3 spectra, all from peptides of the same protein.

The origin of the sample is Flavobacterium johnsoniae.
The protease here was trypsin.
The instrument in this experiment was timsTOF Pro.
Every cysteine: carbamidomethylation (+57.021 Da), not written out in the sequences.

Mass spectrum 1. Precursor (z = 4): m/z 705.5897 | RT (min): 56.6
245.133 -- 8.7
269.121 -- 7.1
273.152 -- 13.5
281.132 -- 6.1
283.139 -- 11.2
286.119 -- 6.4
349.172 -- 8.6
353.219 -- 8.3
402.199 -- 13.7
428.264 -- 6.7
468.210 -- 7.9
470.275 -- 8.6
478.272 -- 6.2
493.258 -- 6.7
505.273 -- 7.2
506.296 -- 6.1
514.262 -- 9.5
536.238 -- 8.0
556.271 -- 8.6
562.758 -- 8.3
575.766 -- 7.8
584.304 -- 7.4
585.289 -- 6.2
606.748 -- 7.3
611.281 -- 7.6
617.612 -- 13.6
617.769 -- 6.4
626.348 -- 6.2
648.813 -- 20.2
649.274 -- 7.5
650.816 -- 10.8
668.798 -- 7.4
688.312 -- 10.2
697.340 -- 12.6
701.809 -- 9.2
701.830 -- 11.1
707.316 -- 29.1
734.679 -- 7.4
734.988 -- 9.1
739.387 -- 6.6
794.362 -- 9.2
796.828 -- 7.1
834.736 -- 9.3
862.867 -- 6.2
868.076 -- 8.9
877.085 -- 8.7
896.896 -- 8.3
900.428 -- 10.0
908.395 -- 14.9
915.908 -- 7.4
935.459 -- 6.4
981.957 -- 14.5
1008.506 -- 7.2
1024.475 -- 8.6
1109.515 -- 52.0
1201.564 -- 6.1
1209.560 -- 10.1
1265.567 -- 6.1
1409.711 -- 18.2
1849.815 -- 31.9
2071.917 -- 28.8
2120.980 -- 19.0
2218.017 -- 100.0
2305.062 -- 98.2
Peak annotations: 273.152 [a3], 283.139 [b3-H2O], 349.172 [y3], 402.199 [b4], 536.238 [y9^2], 584.304 [b6-H2O], 585.289 [b6-NH3], 617.769 [y10^2], 707.316 [y6], 794.362 [y7], 796.828 [y13^2], 896.896 [y15^2], 908.395 [y8], 981.957 [y17^2], 1109.515 [y20^2], 1209.560 [y22^2], 1849.815 [y16], 2120.980 [y19], 2218.017 [y20], 2305.062 [y21]
ID: NSVTLSPGTLGLSDKDYYNSDDKDSK (near certain, 99%)

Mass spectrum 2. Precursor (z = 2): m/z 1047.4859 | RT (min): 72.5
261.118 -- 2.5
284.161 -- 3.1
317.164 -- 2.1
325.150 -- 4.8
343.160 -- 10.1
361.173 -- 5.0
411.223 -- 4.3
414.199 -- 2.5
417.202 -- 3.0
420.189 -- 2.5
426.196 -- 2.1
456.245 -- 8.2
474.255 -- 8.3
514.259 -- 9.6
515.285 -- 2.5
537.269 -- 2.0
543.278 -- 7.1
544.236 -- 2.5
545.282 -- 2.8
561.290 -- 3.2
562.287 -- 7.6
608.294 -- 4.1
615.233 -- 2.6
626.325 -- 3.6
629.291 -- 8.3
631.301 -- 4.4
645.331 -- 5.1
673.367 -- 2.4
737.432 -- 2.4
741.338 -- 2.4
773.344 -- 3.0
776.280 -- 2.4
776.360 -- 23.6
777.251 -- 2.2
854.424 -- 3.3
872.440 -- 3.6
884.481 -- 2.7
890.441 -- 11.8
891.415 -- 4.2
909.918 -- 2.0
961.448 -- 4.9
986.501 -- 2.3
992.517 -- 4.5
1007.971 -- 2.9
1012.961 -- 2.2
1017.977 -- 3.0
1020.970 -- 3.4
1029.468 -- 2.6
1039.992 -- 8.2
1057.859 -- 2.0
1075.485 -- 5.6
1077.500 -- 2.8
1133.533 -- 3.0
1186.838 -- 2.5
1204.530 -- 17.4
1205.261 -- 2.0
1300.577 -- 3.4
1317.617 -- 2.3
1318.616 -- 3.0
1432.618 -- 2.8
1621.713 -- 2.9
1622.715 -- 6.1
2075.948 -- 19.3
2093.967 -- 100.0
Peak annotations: 343.160 [b4-H2O], 361.173 [b4], 417.202 [internal LSTD], 456.245 [b5-H2O], 474.255 [b5], 514.259 [y4], 543.278 [b6-H2O], 561.290 [b6], 629.291 [y5], 776.360 [y6], 872.440 [b9-H2O], 890.441 [b9], 961.448 [y8], 1075.485 [y9], 1133.533 [b11], 1204.530 [y10], 1300.577 [b13-H2O], 1317.617 [y11], 1318.616 [b13], 1432.618 [y12], 2093.967 [p]
ID: TASTLSTDIENANFDFYGK (near certain, 99%)

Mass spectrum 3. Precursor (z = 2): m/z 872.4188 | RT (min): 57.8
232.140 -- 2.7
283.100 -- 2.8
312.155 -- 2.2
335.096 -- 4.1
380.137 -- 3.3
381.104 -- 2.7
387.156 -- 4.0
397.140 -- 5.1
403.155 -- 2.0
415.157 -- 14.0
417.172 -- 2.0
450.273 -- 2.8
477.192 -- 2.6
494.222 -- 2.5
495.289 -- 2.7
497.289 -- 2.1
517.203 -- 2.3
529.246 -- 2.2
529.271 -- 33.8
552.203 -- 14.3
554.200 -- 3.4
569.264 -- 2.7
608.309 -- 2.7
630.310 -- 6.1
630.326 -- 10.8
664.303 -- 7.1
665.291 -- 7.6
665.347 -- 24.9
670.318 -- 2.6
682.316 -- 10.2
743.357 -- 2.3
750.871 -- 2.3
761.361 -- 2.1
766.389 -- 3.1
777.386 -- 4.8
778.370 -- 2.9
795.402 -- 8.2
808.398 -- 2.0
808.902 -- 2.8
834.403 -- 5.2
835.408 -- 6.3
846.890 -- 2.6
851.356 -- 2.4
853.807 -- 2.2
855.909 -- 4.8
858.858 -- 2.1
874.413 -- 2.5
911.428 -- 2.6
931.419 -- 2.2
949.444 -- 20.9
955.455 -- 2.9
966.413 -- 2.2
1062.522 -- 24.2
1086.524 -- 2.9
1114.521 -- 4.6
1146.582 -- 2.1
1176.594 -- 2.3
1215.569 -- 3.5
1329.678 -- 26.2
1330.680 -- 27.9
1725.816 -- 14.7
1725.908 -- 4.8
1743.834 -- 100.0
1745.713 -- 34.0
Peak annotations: 283.100 [b3-H2O], 397.140 [b4-H2O], 415.157 [b4], 529.271 [y4], 552.203 [b6-NH3], 608.309 [y11-NH3^2], 630.326 [y5], 664.303 [b7-H2O], 665.291 [b7-NH3], 665.347 [y12^2], 682.316 [b7], 750.871 [y14^2], 777.386 [y6], 778.370 [b8-NH3], 795.402 [b8], 834.403 [y7], 931.419 [y8-H2O], 949.444 [y8], 1062.522 [y9], 1086.524 [a11], 1114.521 [b11], 1215.569 [b12], 1329.678 [y12], 1330.680 [y12 M+1], 1743.834 [p]
ID: ENGNPGLIDGFTPEQR (near certain, 99%)

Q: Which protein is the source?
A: Endothelin-converting enzyme/putative endopeptidase (SAMN05444388_108136, A0A1M5RHI3).

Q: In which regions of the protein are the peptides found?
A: NSVTLSPGTLGLSDKDYYNSDDKDSK (185-210), TASTLSTDIENANFDFYGK (332-350), ENGNPGLIDGFTPEQR (616-631).

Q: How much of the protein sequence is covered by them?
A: That is 61 of 698 residues, so 9%.